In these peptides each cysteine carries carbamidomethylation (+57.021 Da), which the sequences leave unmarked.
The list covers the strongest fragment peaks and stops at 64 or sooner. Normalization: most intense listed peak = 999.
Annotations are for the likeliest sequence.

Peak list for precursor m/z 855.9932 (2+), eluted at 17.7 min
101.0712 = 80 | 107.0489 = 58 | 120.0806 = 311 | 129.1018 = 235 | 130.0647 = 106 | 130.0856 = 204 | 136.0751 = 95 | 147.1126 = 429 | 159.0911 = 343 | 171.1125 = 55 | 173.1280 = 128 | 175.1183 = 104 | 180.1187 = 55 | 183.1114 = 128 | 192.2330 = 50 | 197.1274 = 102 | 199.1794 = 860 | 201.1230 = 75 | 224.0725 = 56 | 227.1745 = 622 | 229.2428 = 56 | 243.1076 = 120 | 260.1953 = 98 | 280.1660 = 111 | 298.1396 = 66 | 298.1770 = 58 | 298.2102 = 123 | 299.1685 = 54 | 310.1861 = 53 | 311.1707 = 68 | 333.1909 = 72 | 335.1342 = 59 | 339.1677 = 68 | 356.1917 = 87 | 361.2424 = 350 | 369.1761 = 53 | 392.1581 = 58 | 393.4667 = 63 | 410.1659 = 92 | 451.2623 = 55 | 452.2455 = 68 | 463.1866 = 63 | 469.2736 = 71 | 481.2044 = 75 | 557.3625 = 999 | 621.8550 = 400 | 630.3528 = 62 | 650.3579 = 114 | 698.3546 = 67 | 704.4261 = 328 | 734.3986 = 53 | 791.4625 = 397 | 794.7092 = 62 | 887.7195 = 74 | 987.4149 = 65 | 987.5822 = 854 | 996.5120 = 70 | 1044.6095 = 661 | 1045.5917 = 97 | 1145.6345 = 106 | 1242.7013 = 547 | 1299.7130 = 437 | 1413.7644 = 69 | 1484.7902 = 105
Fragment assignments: 147.1126 y1, 260.1953 y2, 361.2424 y3, 557.3625 y5, 704.4261 y6, 791.4625 y7, 987.5822 y9, 1044.6095 y10, 1242.7013 y12, 621.8550 y12²⁺, 1299.7130 y13, 650.3579 y13²⁺, 1413.7644 y14, 1484.7902 y15, 227.1745 b2, 298.2102 b3, 469.2736 b5, 129.1018 y1-H2O, 130.0856 y1-NH3, 734.3986 y15-NH3²⁺, 451.2623 b5-H2O, 452.2455 b5-NH3, 199.1794 a2, 173.1280 VT-CO internal, 183.1114 VT-H2O internal, 197.1274 PV internal, 201.1230 VT internal, 243.1076 ANG internal, 280.1660 PVT-H2O internal, 298.1770 PVT internal, 299.1685 IAN internal, 356.1917 IANG internal, 120.0806 imm. F
Putative peptide: LIANGPTGPVSFPVTIK
Confidence in the match: confident, 99%
Mods: none
Molecular formula: C80H131N19O22
Intensity explained: 79%
Backbone bonds with an ion: 12 of 16
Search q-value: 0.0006
Observed mass: 1709.972 Da

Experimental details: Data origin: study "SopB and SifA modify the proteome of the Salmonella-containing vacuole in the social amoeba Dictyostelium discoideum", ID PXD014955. Organisms in this study: Dictyostelium discoideum and Salmonella enterica subsp. enterica serovar Typhimurium str. 14028S. The sample: fraction: gel slice 2. Cleavage enzyme: trypsin. Fragmentation: HCD; instrument: Q Exactive.